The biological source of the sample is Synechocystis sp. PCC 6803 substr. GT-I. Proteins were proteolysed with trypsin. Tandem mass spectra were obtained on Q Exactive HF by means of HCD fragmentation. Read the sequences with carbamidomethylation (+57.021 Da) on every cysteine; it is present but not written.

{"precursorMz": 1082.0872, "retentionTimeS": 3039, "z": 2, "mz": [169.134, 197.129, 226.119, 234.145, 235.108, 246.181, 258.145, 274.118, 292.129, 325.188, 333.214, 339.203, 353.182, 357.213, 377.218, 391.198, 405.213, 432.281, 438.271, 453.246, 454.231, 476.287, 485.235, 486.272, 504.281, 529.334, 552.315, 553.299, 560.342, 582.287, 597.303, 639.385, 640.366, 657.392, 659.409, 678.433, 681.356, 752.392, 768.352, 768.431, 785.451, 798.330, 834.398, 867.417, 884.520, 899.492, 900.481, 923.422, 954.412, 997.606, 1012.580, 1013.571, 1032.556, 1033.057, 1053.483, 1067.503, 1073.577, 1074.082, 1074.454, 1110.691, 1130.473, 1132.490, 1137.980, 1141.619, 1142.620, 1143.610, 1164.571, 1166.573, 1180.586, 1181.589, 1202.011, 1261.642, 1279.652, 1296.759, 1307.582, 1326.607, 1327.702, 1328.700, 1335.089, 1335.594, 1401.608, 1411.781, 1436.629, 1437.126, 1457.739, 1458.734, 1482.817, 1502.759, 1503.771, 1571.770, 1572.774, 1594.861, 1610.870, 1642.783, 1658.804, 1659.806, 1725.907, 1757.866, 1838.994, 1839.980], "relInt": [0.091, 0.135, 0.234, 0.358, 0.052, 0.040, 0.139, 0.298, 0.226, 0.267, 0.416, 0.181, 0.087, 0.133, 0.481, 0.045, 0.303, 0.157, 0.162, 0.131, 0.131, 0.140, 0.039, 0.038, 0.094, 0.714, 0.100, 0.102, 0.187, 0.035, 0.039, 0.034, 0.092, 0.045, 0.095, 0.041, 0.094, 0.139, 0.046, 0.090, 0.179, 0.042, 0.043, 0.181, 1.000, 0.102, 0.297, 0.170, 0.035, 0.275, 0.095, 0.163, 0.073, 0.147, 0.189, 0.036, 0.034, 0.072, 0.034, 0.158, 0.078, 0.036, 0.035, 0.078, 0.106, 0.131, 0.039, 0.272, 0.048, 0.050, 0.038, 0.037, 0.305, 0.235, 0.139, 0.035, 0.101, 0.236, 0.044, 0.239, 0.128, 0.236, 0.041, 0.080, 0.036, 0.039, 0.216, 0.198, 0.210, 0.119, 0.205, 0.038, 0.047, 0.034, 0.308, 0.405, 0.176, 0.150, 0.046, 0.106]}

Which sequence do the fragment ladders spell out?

The precursor ion at m/z 1082.0872 carries charge 2+, so its neutral mass is 2162.160 Da.

With water plus a proton (19.018) as the starting point, the y ladder from the C-terminus reads:
y2 246.181: +227.163 = a gap that could be K + V
y3 333.214: +87.033 = S
y4 432.281: +99.067 = V
y5 560.342: +128.061 = Q
y6 659.409: +99.067 = V
y8 884.520: +225.111 = a gap that could be P + Q
y9 997.606: +113.086 = L/I
y10 1110.691: +113.085 = L/I
y 1296.759: +186.068 = a gap that could be W, or A + D, or E + G
y 1411.781: +115.022 = D
y 1482.817: +71.036 = A
y 1610.870: +128.053 = Q
y 1725.907: +115.037 = D
y 1838.994: +113.087 = L/I
The gap from the last y ion to the whole peptide (MH+) is 324.17, which corresponds to residues left unassigned

b series | from N-terminus | start H+ (1.007):
b2 197.129: +196.122 = a gap that could be P + V
b3 325.188: +128.059 = Q
b4 438.271: +113.083 = L/I
b5 553.299: +115.028 = D
b6 681.356: +128.057 = Q
b7 752.392: +71.036 = A
b8 867.417: +115.025 = D
b 1053.483: +186.066 = a gap that could be W, or A + D, or E + G
b 1166.573: +113.090 = L/I
b 1279.652: +113.079 = L/I

Combined: [gap 196.122]QLDQAD[gap 186.066]LL[gap 225.111]VQVS[gap 227.163]. These steps give only the mass of each gap. Any L could be I.

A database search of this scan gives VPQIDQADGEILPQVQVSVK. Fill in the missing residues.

196.122 = VP (calculated 196.121)
186.066 = GE (calculated 186.064)
225.111 = PQ (calculated 225.111)
227.163 = VK (calculated 227.163)
Total: 2162.158 Da calculated, 2162.160 Da from the precursor.

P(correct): 0.99
Annotation:
| m/z | ion |
|---|---|
| 169.13 | a_2 |
| 197.13 | b_2 |
| 246.18 | y_2 |
| 325.19 | b_3 |
| 333.21 | y_3 |
| 339.20 | internal PQI |
| 432.28 | y_4 |
| 438.27 | b_4 |
| 453.25 | internal PQVQ |
| 454.23 | internal PQID |
| 485.24 | internal QIDQ |
| 552.32 | internal PQVQV |
| 553.30 | b_5 |
| 560.34 | y_5 |
| 582.29 | internal PQIDQ |
| 640.37 | y_12-NH3²⁺ |
| 659.41 | y_6 |
| 681.36 | b_6 |
| 752.39 | b_7 |
| 867.42 | b_8 |
| 884.52 | y_8 |
| 997.61 | y_9 |
| 1032.56 | y_19²⁺ |
| 1033.06 | y_19²⁺ iso1 |
| 1053.48 | b_10 |
| 1073.58 | parent-NH3²⁺ |
| 1074.08 | parent-NH3²⁺ iso1 |
| 1110.69 | y_10 |
| 1166.57 | b_11 |
| 1261.64 | b_12-H2O |
| 1279.65 | b_12 |
| 1296.76 | y_12 |
| 1411.78 | y_13 |
| 1482.82 | y_14 |
| 1610.87 | y_15 |
| 1725.91 | y_16 |
| 1838.99 | y_17 |